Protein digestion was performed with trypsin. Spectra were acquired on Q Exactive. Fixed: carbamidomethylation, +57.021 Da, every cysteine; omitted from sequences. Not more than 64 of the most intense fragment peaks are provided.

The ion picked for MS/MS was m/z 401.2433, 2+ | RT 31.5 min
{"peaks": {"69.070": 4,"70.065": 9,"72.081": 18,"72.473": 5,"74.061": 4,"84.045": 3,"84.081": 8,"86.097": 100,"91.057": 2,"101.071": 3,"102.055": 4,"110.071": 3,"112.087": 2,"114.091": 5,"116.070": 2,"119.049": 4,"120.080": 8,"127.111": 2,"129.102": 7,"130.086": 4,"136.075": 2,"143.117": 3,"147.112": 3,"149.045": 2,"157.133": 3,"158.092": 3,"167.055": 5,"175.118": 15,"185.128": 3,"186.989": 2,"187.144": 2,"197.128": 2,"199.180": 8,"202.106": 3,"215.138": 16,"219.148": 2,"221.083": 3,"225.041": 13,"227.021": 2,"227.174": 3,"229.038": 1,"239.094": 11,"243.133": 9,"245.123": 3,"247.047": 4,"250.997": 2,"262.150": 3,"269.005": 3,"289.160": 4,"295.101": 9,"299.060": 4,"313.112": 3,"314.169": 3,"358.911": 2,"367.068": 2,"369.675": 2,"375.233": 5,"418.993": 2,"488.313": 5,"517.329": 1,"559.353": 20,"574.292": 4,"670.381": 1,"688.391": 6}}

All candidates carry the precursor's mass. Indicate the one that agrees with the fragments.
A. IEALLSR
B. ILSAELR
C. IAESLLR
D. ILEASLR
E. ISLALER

A
Matched b and y ions by option: 8 for A, 3 for B, 5 for C, 4 for D and 2 for E.

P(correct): 85%
Next best: LEALISR, probability 15%
Ion assignments, taking the likeliest candidate:
immonium E-H2O	84.05
immonium L/I	86.10
immonium E	102.06
immonium R-NH3	112.09
internal AL-CO	157.13
y1-NH3	158.09
y1	175.12
internal AL	185.13
internal LL-CO	199.18
a2	215.14
internal LL	227.17
b2	243.13
y2-NH3	245.12
y2	262.15
b3	314.17
y3	375.23
y4	488.31
y5	559.35
y6-H2O	670.38
y6	688.39